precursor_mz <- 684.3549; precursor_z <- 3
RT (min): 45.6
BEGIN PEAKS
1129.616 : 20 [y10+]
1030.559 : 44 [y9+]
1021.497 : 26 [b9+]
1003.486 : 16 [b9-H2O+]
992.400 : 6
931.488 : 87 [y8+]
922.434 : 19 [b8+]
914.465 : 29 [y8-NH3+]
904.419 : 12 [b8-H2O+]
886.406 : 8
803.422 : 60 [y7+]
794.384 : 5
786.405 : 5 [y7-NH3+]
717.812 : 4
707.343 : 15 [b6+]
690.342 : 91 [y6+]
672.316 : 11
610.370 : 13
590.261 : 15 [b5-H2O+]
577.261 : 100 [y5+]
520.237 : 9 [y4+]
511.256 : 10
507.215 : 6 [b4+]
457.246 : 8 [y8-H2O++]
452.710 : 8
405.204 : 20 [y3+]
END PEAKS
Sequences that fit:
1) NYQTTVSQVVQLLGDETR | 0.99
Molecular formula: C87H143N25O32; Calculated mass: 2050.0331 Da; Error: +4.8 ppm; Explained intensity: 90%; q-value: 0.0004

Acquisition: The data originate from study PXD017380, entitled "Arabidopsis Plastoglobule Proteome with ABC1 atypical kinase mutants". Sample source (organism): Arabidopsis thaliana. Experimental condition: strain: Col-0; time: 2.5 weeks growth; medium: soil, 16 hour photoperiod. Protein digestion was performed with trypsin. Source instrument: Q Exactive.